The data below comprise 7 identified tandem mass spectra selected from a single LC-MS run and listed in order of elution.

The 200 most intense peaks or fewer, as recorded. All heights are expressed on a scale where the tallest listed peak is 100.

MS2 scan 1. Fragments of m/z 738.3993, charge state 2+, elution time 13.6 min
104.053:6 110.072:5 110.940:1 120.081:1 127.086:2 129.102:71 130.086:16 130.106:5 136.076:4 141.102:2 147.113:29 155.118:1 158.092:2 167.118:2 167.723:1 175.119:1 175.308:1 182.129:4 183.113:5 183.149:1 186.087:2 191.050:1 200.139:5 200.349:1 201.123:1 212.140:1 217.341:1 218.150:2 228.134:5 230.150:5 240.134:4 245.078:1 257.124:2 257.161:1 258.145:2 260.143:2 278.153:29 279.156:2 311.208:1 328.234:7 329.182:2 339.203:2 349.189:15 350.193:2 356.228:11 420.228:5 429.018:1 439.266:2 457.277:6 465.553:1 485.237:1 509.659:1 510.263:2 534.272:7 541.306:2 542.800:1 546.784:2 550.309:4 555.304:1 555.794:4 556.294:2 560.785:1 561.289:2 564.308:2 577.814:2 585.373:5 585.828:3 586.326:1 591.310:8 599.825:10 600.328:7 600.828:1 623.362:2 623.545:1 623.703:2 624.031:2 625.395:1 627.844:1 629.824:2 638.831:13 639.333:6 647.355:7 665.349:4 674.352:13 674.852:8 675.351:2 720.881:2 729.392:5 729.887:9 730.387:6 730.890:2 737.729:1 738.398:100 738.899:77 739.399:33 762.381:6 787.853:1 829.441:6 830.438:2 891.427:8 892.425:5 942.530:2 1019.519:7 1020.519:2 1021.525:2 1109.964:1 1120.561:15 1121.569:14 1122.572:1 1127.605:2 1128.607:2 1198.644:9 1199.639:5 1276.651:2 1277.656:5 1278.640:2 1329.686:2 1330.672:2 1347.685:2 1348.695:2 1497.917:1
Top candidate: KAGVTKEDINAAMK (0.99)
Modifications: none
Theoretical neutral mass: 1474.7814 Da
Share of listed intensity explained: 90%
Measured neutral mass: 1474.784 Da
Order not fixed by the main ion series: none
Interpreted peaks:
104.053 immonium M
129.102 y1-H2O
130.086 y1-NH3
130.106 y1-H2O iso1
147.113 y1
158.092 internal NA-CO
182.129 b2-H2O
183.113 b2-NH3
186.087 internal NA
200.139 b2
201.123 internal VT
212.140 internal TK-H2O
228.134 internal IN
230.150 internal TK
240.134 b3-NH3
245.078 internal ED
257.124 internal NAA
257.161 b3
258.145 internal KE
260.143 y2-H2O
278.153 y2
279.156 y2 iso1
328.234 a4
329.182 internal AGVT
339.203 b4-NH3
349.189 y3
350.193 y3 iso1
356.228 b4
420.228 y4
439.266 b5-H2O
457.277 b5
510.263 y9++
534.272 y5
555.304 b11-H2O++
555.794 b11-NH3++
556.294 b11-NH3++ iso1
560.785 y10++
561.289 y10++ iso1
564.308 b11++
585.373 b6
591.310 b12-NH3++
599.825 b12++
600.328 b12++ iso1
600.828 b12++ iso2
629.824 y12-H2O++
638.831 y12++
639.333 y12++ iso1
647.355 y6
665.349 b13++
674.352 y13++
674.852 y13++ iso1
675.351 y13++ iso2
729.392 p-H2O++
729.887 p-NH3++
730.387 p-NH3++ iso1
730.890 p-NH3++ iso2
738.398 p++
738.899 p++ iso1
739.399 p++ iso2
762.381 y7
829.441 b8
830.438 b8 iso1
891.427 y8
892.425 y8 iso1
942.530 b9
1019.519 y9
1020.519 y9 iso1
1021.525 y9 iso2
1120.561 y10
1121.569 y10 iso1
1122.572 y10 iso2
1127.605 b11
1128.607 b11 iso1
1198.644 b12
1199.639 b12 iso1
1276.651 y12
1329.686 b13
1330.672 y13-NH3
1347.685 y13
1348.695 y13 iso1

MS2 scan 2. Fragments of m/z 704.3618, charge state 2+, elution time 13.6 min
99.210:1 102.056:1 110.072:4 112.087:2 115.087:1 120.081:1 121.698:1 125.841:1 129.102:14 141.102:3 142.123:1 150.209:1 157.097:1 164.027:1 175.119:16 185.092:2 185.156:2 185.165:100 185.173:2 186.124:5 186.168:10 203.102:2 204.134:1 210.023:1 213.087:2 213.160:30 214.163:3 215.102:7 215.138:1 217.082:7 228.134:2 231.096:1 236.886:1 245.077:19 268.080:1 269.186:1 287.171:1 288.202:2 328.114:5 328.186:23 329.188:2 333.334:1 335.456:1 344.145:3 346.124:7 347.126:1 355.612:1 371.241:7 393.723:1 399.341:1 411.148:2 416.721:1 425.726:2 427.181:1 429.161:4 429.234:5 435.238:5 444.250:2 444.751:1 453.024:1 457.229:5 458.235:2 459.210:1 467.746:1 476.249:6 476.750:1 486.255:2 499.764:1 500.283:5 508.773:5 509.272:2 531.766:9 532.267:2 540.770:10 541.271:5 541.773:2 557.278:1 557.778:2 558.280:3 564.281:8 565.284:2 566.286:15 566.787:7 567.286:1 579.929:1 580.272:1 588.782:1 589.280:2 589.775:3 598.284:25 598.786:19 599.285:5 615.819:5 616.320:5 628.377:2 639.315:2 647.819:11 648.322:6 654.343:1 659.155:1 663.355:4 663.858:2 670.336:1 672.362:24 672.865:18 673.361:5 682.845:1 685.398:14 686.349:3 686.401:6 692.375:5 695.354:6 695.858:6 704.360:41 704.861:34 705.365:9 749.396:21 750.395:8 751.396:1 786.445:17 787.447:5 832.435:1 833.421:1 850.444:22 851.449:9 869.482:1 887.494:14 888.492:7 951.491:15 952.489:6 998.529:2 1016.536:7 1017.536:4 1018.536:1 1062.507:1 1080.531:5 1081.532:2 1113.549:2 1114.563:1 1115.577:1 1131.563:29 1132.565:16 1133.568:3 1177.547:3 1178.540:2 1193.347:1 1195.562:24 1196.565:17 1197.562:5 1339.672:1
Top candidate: LVDETTGKEM[+15.9949]IR (0.99)
Modifications: oxidation on M10
Theoretical neutral mass: 1406.7075 Da
Share of listed intensity explained: 90%
Measured neutral mass: 1406.709 Da
Order not fixed by the main ion series: none
Interpreted peaks:
102.056 immonium E
112.087 immonium R-NH3
175.119 y1
185.092 internal TT-H2O
185.165 a2
186.124 internal GK
186.168 a2 iso1
203.102 internal TT
213.087 internal ET-H2O
213.160 b2
214.163 b2 iso1
215.102 internal VD
217.082 internal DE-CO
231.096 internal ET
245.077 internal DE
287.171 internal TGK
288.202 y2
328.114 internal DET-H2O
328.186 b3
329.188 b3 iso1
344.145 internal VDE
346.124 internal DET
347.126 internal DET iso1
371.241 y3-CH4SO
416.721 y7-H2O++
425.726 y7++
429.234 a4
435.238 y3
444.250 y8-CH4SO++
444.751 y8-CH4SO++ iso1
457.229 b4
458.235 b4 iso1
476.249 y8++
476.750 y8++ iso1
500.283 y4-CH4SO
508.773 y9-CH4SO++
509.272 y9-CH4SO++ iso1
531.766 y9-H2O++
532.267 y9-H2O++ iso1
540.770 y9++
541.271 y9++ iso1
541.773 y9++ iso2
558.280 b5
564.281 y4
565.284 y4 iso1
566.286 y10-CH4SO++
566.787 y10-CH4SO++ iso1
567.286 y10-CH4SO++ iso2
589.280 y10-H2O++
589.775 y10-NH3++
598.284 y10++
598.786 y10++ iso1
599.285 y10++ iso2
615.819 y11-CH4SO++
616.320 y11-CH4SO++ iso1
628.377 y5-CH4SO
647.819 y11++
648.322 y11++ iso1
672.362 p-CH4SO++
672.865 p-CH4SO++ iso1
673.361 p-CH4SO++ iso2
685.398 y6-CH4SO
686.401 y6-CH4SO iso1
692.375 y5
695.354 p-H2O++
695.858 p-H2O++ iso1
704.360 p++
704.861 p++ iso1
705.365 p++ iso2
749.396 y6
750.395 y6 iso1
751.396 y6 iso2
786.445 y7-CH4SO
787.447 y7-CH4SO iso1
832.435 y7-H2O
833.421 y7-NH3
850.444 y7
851.449 y7 iso1
887.494 y8-CH4SO
888.492 y8-CH4SO iso1
951.491 y8
952.489 y8 iso1
1016.536 y9-CH4SO
1017.536 y9-CH4SO iso1
1018.536 y9-CH4SO iso2
1080.531 y9
1081.532 y9 iso1
1131.563 y10-CH4SO
1132.565 y10-CH4SO iso1
1133.568 y10-CH4SO iso2
1177.547 y10-H2O
1195.562 y10
1196.565 y10 iso1
1197.562 y10 iso2

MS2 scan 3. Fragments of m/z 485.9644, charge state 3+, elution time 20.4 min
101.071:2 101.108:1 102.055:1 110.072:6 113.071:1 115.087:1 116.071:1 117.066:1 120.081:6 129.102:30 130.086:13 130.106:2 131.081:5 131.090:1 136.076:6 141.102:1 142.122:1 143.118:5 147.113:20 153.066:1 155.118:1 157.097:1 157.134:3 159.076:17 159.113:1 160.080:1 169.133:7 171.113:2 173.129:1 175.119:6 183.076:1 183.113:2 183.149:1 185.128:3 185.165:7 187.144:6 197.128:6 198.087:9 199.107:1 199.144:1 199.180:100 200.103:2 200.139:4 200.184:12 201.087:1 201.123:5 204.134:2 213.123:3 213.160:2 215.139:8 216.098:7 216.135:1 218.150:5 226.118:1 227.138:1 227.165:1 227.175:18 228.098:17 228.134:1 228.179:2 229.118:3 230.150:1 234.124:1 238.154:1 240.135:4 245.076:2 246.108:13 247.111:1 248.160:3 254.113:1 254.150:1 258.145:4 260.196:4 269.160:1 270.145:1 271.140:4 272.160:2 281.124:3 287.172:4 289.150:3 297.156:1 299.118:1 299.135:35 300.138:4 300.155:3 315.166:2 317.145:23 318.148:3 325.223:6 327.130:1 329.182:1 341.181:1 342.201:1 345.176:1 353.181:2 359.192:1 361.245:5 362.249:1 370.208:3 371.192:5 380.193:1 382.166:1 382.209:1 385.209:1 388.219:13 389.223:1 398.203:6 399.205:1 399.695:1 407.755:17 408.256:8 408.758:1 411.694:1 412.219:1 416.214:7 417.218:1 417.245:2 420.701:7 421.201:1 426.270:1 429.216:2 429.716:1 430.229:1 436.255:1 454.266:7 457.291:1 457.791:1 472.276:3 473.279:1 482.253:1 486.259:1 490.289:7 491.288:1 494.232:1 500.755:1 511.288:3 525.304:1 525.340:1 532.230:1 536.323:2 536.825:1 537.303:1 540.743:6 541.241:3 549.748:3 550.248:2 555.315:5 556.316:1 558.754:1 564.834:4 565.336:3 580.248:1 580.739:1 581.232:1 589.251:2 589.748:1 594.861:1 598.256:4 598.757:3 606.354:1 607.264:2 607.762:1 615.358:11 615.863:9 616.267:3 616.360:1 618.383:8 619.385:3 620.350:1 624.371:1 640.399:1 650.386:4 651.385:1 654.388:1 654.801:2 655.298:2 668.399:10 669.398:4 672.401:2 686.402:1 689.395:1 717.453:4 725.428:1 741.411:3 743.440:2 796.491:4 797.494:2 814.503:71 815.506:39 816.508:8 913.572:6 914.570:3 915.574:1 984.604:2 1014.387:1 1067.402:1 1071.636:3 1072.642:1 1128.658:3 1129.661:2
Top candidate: IITGSAVPVKETLK (0.99)
Modifications: none
Theoretical neutral mass: 1454.8708 Da
Share of listed intensity explained: 69%
Measured neutral mass: 1454.871 Da
Order not fixed by the main ion series: none
Interpreted peaks:
101.108 immonium K
102.055 immonium E
129.102 y1-H2O
130.086 y1-NH3
130.106 y1-H2O iso1
131.081 internal TG-CO
131.090 y1-NH3 iso1
143.118 internal AV-CO
147.113 y1
159.076 internal TG
160.080 internal TG iso1
169.133 internal VP-CO
171.113 internal AV
187.144 internal IT-CO
197.128 internal VP
198.087 internal GSA-H2O
199.180 a2
200.184 a2 iso1
215.139 internal IT
216.098 internal GSA
227.175 b2
228.098 internal TGS-H2O
228.179 b2 iso1
230.150 internal KE-CO
240.135 internal KE-H2O
246.108 internal TGS
247.111 internal TGS iso1
254.150 internal ITG-H2O
258.145 internal KE
260.196 y2
272.160 internal ITG
315.166 internal GSAV
317.145 internal TGSA
318.148 internal TGSA iso1
325.223 internal PVK
341.181 internal KET-H2O
359.192 internal KET
361.245 y3
362.249 y3 iso1
407.755 y7++
408.256 y7++ iso1
408.758 y7++ iso2
454.266 b5-H2O
457.291 y8++
457.791 y8++ iso1
472.276 b5
473.279 b5 iso1
490.289 y4
491.288 y4 iso1
525.304 b6-H2O
536.323 y10++
536.825 y10++ iso1
555.315 internal PVKET
556.316 internal PVKET iso1
564.834 y11++
565.336 y11++ iso1
606.354 y12-H2O++
615.358 y12++
615.863 y12++ iso1
616.360 y12++ iso2
618.383 y5
619.385 y5 iso1
624.371 b7-H2O
668.399 internal PVKETL
669.398 internal PVKETL iso1
717.453 y6
796.491 y7-H2O
797.494 y7-H2O iso1
814.503 y7
815.506 y7 iso1
816.508 y7 iso2
913.572 y8
914.570 y8 iso1
915.574 y8 iso2
984.604 y9
1071.636 y10
1072.642 y10 iso1
1128.658 y11
1129.661 y11 iso1

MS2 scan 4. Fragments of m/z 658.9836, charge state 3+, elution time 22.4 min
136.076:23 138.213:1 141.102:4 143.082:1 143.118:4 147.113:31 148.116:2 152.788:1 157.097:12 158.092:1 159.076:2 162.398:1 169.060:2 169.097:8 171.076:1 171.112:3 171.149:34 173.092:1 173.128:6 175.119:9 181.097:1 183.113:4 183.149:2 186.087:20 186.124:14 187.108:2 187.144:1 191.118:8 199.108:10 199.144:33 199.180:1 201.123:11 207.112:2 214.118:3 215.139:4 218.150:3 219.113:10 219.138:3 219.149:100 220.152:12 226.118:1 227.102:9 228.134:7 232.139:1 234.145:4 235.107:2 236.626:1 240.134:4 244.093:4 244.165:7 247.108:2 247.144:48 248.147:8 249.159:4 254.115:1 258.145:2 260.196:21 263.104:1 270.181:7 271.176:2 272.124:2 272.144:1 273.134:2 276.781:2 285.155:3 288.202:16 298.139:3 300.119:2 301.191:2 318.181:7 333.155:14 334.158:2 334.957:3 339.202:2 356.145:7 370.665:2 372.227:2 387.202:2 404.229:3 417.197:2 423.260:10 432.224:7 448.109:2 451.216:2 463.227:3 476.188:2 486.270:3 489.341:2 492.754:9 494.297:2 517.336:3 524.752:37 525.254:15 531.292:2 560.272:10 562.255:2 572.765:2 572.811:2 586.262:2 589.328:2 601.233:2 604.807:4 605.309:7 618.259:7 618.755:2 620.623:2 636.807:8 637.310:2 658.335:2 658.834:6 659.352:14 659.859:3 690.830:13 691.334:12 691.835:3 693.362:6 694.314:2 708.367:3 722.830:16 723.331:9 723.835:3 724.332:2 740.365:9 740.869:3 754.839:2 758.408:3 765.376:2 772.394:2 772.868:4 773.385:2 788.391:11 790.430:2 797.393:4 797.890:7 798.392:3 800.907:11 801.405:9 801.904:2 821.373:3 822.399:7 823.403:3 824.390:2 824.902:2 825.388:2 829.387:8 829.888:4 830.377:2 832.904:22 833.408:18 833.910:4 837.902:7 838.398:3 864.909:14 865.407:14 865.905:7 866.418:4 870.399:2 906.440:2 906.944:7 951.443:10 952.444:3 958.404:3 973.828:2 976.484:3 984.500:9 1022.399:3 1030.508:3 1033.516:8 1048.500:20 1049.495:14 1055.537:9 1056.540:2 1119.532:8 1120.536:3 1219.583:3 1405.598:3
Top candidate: VFANVGDAM[+15.9949]REGM[+15.9949]AAYIK (0.99)
Modifications: oxidation on M9 and oxidation on M13
Theoretical neutral mass: 1973.9339 Da
Share of listed intensity explained: 41%
Measured neutral mass: 1973.929 Da
Order not fixed by the main ion series: V1-F2, A8-A14
Interpreted peaks:
136.076 immonium Y
147.113 y1
148.116 y1 iso1
219.149 a2
220.152 a2 iso1
244.093 internal GDA
247.144 b2
248.147 b2 iso1
260.196 y2
272.124 internal VGD
285.155 internal ANV
318.181 b3
333.155 internal FAN
334.158 internal FAN iso1
404.229 a4
423.260 y3
432.224 b4
494.297 y4
531.292 b5
604.807 y11-CH4SO++
636.807 y11++
637.310 y11++ iso1
690.830 y13-CH4SO++
691.334 y13-CH4SO++ iso1
691.835 y13-CH4SO++ iso2
694.314 y12++
722.830 y13++
723.331 y13++ iso1
723.835 y13++ iso2
724.332 y13++ iso3
797.393 y15-CH4SO++
797.890 y15-CH4SO++ iso1
798.392 y15-CH4SO++ iso2
829.387 y15++
829.888 y15++ iso1
832.904 y16-CH4SO++
833.408 y16-CH4SO++ iso1
833.910 y16-CH4SO++ iso2
864.909 y16++
865.407 y16++ iso1
865.905 y16++ iso2

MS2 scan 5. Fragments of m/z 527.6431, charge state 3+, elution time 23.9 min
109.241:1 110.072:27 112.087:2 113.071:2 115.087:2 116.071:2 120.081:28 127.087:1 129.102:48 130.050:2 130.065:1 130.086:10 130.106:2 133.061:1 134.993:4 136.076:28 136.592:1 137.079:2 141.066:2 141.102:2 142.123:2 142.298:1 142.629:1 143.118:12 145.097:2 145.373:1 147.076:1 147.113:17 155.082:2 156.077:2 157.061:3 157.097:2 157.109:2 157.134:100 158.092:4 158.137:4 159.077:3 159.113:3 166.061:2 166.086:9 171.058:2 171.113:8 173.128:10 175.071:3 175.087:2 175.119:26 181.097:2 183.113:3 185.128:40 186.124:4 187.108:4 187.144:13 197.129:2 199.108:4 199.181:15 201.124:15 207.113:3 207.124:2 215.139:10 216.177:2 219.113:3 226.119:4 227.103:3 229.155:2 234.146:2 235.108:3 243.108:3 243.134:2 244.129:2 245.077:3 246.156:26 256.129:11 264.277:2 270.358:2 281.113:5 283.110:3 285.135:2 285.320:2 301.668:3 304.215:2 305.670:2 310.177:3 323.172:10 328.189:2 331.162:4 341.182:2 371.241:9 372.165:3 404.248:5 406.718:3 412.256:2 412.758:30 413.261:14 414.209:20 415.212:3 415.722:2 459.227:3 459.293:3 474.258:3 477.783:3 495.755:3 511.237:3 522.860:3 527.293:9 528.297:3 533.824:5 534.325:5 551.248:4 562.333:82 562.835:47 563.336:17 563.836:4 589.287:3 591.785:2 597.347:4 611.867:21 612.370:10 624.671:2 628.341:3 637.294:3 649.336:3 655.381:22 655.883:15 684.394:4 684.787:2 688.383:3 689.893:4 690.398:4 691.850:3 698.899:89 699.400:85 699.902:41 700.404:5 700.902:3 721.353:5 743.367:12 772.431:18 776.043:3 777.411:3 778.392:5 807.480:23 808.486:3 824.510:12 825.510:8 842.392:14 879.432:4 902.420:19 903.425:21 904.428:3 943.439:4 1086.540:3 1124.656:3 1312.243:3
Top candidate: AISSVGLEPISRPVR (0.99)
Modifications: none
Theoretical neutral mass: 1579.9046 Da
Share of listed intensity explained: 63%
Measured neutral mass: 1579.907 Da
Order not fixed by the main ion series: A1-I2, L7-E8, P9-R12, P13-V14
Interpreted peaks:
112.087 immonium R-NH3
129.102 internal VG-CO
143.118 internal GL-CO
147.076 internal SS-CO
157.061 internal SS-H2O
157.097 internal VG
157.109 y1-H2O
157.134 a2
158.092 y1-NH3
158.137 a2 iso1
159.113 internal SV-CO
171.113 internal GL
173.128 internal IS-CO
175.071 internal SS
175.119 y1
183.113 internal IS-H2O
185.128 b2
186.124 y3++
187.108 internal SV
197.129 internal PV
199.108 internal EP-CO
201.124 internal IS
215.139 internal LE-CO
226.119 internal SVG-H2O
227.103 internal EP
243.134 internal LE
244.129 internal SVG
331.162 internal SSVG
341.182 b4-H2O
371.241 y3
404.248 y7-NH3++
412.758 y7++
413.261 y7++ iso1
533.824 y9++
534.325 y9++ iso1
562.333 y10++
562.835 y10++ iso1
563.336 y10++ iso2
563.836 y10++ iso3
597.347 y5-NH3
611.867 y11++
612.370 y11++ iso1
655.381 y12++
655.883 y12++ iso1
689.893 y13-H2O++
690.398 y13-H2O++ iso1
698.899 y13++
699.400 y13++ iso1
699.902 y13++ iso2
700.404 y13++ iso3
807.480 y7-NH3
808.486 y7-NH3 iso1
824.510 y7
825.510 y7 iso1

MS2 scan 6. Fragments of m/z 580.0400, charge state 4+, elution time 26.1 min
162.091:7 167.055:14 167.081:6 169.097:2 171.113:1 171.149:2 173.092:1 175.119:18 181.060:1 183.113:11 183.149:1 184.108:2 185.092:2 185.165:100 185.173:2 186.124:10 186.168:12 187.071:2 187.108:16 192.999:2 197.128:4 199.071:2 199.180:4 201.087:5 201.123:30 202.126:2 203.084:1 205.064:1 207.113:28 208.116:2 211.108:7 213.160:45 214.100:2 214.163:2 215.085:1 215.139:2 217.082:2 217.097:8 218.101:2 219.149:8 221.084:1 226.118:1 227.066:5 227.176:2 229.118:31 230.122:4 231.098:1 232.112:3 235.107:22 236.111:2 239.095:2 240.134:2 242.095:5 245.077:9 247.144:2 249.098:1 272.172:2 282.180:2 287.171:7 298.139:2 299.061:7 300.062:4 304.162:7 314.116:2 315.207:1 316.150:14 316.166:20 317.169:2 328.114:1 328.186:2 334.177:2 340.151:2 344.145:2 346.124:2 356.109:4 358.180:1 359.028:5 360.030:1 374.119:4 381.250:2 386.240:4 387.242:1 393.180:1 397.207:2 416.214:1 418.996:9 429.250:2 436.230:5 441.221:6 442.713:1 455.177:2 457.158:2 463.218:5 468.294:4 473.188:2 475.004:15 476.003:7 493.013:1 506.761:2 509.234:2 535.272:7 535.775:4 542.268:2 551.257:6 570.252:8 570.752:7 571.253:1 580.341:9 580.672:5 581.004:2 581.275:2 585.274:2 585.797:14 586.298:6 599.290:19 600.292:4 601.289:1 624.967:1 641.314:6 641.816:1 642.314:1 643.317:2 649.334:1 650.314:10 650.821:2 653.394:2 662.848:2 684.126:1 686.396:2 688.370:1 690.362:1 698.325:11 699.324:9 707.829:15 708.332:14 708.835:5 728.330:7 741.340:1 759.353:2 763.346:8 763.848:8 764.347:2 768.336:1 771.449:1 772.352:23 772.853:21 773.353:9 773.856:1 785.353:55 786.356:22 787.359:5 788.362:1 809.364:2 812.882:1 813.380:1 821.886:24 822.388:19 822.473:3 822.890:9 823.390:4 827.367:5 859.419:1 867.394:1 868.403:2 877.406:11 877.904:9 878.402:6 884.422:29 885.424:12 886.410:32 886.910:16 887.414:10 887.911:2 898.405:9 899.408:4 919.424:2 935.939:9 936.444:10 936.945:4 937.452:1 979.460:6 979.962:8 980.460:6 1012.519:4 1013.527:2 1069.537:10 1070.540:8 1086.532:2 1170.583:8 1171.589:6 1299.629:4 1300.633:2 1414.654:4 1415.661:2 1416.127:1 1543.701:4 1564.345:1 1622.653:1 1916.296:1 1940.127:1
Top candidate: LVFSVEVEDETGKVGEGTHER (0.99)
Modifications: none
Theoretical neutral mass: 2316.1234 Da
Share of listed intensity explained: 78%
Measured neutral mass: 2316.131 Da
Order not fixed by the main ion series: L1-V2
Interpreted peaks:
169.097 internal SV-H2O
175.119 y1
185.165 a2
186.124 internal GK
186.168 a2 iso1
187.071 internal GE
187.108 internal SV
201.123 internal VE-CO
202.126 internal VE-CO iso1
207.113 internal FS-CO
208.116 internal FS-CO iso1
211.108 internal VE-H2O
213.160 b2
214.163 b2 iso1
217.082 internal ED-CO
217.097 internal FS-H2O
218.101 internal FS-H2O iso1
219.149 internal VF-CO
227.066 internal ED-H2O
229.118 internal VE
230.122 internal VE iso1
231.098 internal ET
235.107 internal FS
236.111 internal FS iso1
245.077 internal ED
247.144 internal VF
287.171 internal TGK
298.139 internal SVE-H2O
304.162 y2
316.150 internal SVE
316.166 internal VFS-H2O
317.169 internal VFS-H2O iso1
328.114 internal DET-H2O
328.186 internal VEV
334.177 internal VFS
344.145 internal VED
346.124 internal DET
356.109 internal EDE-H2O
374.119 internal EDE
386.240 internal TGKV
387.242 internal TGKV iso1
393.180 y7++
416.214 internal ETGK
429.250 b4-H2O
441.221 y3
442.713 y8++
463.218 internal FSVE
473.188 internal EVED
506.761 y9++
535.272 y10++
535.775 y10++ iso1
542.268 y4
585.797 y11++
586.298 y11++ iso1
599.290 y5
600.292 y5 iso1
641.314 y12-H2O++
641.816 y12-H2O++ iso1
642.314 y12-H2O++ iso2
650.314 y12++
650.821 y12++ iso1
707.829 y13++
708.332 y13++ iso1
708.835 y13++ iso2
728.330 y6
763.346 y14-H2O++
763.848 y14-H2O++ iso1
764.347 y14-H2O++ iso2
772.352 y14++
772.853 y14++ iso1
773.353 y14++ iso2
773.856 y14++ iso3
785.353 y7
786.356 y7 iso1
787.359 y7 iso2
788.362 y7 iso3
812.882 y15-H2O++
813.380 y15-H2O++ iso1
821.886 y15++
822.388 y15++ iso1
822.890 y15++ iso2
823.390 y15++ iso3
867.394 y8-NH3
877.406 y16-H2O++
877.904 y16-H2O++ iso1
878.402 y16-H2O++ iso2
884.422 y8
885.424 y8 iso1
886.410 y16++
886.910 y16++ iso1
887.414 y16++ iso2
887.911 y16++ iso3
935.939 y17++
936.444 y17++ iso1
936.945 y17++ iso2
937.452 y17++ iso3
979.460 y18++
979.962 y18++ iso1
980.460 y18++ iso2
1012.519 y9
1013.527 y9 iso1
1069.537 y10
1070.540 y10 iso1
1170.583 y11
1171.589 y11 iso1
1299.629 y12
1300.633 y12 iso1
1414.654 y13
1415.661 y13 iso1
1543.701 y14

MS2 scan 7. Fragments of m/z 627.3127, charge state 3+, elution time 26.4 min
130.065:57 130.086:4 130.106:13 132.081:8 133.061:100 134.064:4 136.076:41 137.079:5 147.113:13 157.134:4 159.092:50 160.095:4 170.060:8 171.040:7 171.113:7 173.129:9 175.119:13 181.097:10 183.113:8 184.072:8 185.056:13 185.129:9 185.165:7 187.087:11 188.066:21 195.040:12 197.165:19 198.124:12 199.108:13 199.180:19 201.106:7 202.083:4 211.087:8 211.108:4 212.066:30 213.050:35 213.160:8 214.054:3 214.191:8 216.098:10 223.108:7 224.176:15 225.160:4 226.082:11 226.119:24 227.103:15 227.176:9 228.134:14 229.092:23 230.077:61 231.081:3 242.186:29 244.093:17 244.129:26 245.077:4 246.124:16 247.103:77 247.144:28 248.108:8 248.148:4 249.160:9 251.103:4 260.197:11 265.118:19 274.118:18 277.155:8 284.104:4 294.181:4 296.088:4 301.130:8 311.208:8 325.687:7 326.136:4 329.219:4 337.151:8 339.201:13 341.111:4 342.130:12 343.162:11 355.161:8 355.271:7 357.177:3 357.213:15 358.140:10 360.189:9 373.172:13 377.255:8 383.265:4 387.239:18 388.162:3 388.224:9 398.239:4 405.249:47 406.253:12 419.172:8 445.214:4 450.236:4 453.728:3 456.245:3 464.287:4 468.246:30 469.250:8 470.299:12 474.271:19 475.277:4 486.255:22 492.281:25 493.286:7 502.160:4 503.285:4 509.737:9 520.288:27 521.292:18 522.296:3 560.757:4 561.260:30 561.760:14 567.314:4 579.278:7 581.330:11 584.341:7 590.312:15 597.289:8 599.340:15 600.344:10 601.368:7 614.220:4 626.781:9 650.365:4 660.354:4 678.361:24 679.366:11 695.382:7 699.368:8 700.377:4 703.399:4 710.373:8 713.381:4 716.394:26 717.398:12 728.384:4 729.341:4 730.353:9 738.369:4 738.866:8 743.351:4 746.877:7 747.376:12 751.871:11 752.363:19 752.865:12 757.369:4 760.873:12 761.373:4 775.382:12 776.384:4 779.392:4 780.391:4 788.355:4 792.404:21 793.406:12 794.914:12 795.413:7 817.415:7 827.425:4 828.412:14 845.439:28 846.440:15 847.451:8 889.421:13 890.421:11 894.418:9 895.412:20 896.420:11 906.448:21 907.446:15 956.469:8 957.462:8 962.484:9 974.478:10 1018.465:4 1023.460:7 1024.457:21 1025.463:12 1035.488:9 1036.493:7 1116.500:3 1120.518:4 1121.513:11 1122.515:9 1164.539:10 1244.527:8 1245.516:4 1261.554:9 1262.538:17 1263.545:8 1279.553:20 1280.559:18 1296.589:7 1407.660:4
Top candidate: KLYSWNNEEDKLINN (0.99)
Modifications: none
Theoretical neutral mass: 1878.9112 Da
Share of listed intensity explained: 56%
Measured neutral mass: 1878.916 Da
Order not fixed by the main ion series: K1-L2
Interpreted peaks:
133.061 y1
134.064 y1 iso1
136.076 immonium Y
137.079 immonium Y iso1
159.092 immonium W
160.095 immonium W iso1
199.180 internal LI-CO
214.191 a2
216.098 internal NE-CO
223.108 internal YS-CO
224.176 b2-H2O
225.160 b2-NH3
226.082 internal NE-H2O
227.176 internal LI
228.134 internal IN
229.092 y2-H2O
230.077 y2-NH3
231.081 y2-NH3 iso1
242.186 b2
244.093 internal NE
244.129 internal DK
245.077 internal ED
246.124 internal SW-CO
247.103 y2
248.108 y2 iso1
249.160 internal LY-CO
251.103 internal YS
274.118 internal SW
277.155 internal LY
301.130 internal WN
343.162 y3-NH3
355.161 internal EDK-H2O
355.271 internal KLI
357.213 internal DKL
360.189 y3
373.172 internal EDK
377.255 a3
387.239 b3-H2O
388.162 internal SWN
388.224 b3-NH3
405.249 b3
406.253 b3 iso1
445.214 b7-NH3++
453.728 b7++
456.245 y4-NH3
464.287 a4
470.299 internal DKLI
474.271 b4-H2O
475.277 b4-H2O iso1
486.255 internal EDKL
492.281 b4
493.286 b4 iso1
509.737 b8-NH3++
584.341 y5-NH3
601.368 y5
650.365 a5
660.354 b5-H2O
678.361 b5
679.366 b5 iso1
699.368 y6-NH3
700.377 y6-NH3 iso1
716.394 y6
717.398 y6 iso1
729.341 y12-H2O++
751.871 b12-H2O++
752.363 b12-NH3++
752.865 b12-NH3++ iso1
760.873 b12++
761.373 b12++ iso1
775.382 b6-NH3
776.384 b6-NH3 iso1
792.404 b6
793.406 b6 iso1
817.415 b13++
827.425 y7-H2O
828.412 y7-NH3
845.439 y7
846.440 y7 iso1
847.451 y7 iso2
889.421 b7-NH3
890.421 b7-NH3 iso1
906.448 b7
907.446 b7 iso1
956.469 y8-H2O
974.478 y8
1018.465 b8-NH3
1035.488 b8
1036.493 b8 iso1
1164.539 b9
1261.554 b10-H2O
1262.538 b10-NH3
1263.545 b10-NH3 iso1
1279.553 b10
1280.559 b10 iso1
1407.660 b11

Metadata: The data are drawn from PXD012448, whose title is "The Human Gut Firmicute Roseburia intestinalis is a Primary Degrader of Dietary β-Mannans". Sample from Roseburia intestinalis L1-82. Recorded for this sample: strain: L1-82; genome: PRJNA30005; medium: YCFA with 0.5% acetylated galactoglucomannan; time: mid-exponential phase. Cleaved with trypsin. Spectra were acquired by HCD fragmentation; the instrument was Q Exactive.